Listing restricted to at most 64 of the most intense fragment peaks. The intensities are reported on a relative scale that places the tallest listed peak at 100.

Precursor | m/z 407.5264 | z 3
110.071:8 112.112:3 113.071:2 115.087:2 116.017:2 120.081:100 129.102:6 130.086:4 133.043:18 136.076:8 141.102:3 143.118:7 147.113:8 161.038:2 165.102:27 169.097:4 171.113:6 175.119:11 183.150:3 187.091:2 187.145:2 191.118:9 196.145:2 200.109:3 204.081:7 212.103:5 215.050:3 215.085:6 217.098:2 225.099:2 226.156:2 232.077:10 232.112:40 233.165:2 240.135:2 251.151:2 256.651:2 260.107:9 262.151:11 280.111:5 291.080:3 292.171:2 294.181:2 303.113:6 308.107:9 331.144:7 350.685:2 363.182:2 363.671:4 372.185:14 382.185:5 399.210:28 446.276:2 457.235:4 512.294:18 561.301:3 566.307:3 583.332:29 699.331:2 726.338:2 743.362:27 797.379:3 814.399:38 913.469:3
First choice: FC[Carbamidomethyl]VAC[Carbamidomethyl]AIHSR, probability 99%
Chemical formula: C51H81N17O14S2
Monoisotopic mass: 1219.5590 Da
Share of listed intensity explained: 78%
Stretches of unproven order: F1-C2
Annotation: 175.119 is y1, 262.151 is y2, 399.210 is y3, 200.109 is y3++, 512.294 is y4, 256.651 is y4++, 583.332 is y5, 292.171 is y5++, 743.362 is y6, 372.185 is y6++, 814.399 is y7, 913.469 is y8, 457.235 is y8++, 308.107 is b2, 382.185 is y3-NH3, 566.307 is y5-NH3, 726.338 is y6-NH3, 363.182 is y6-H2O++, 363.671 is y6-NH3++, 797.379 is y7-NH3, 280.111 is a2, 143.118 is int VA-CO, 171.113 is int VA, 204.081 is int AC[Carbamidomethyl]-CO, 225.099 is int HS, 232.077 is int AC[Carbamidomethyl], 232.112 is int C[Carbamidomethyl]V-CO, 251.151 is int IH, 260.107 is int C[Carbamidomethyl]V, 303.113 is int AC[Carbamidomethyl]A, 331.144 is int C[Carbamidomethyl]VA, 110.071 is H immonium, 120.081 is F immonium, 133.043 is C(cam) immonium

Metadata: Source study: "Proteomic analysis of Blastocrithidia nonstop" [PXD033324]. Recorded for this sample: organism: Blastocrithidia nonstop; strain: p57; material: cells; extract: tryptic peptides (FASP). The digestion used trypsin. MS2 spectra: HCD, acquired on LTQ Orbitrap Elite.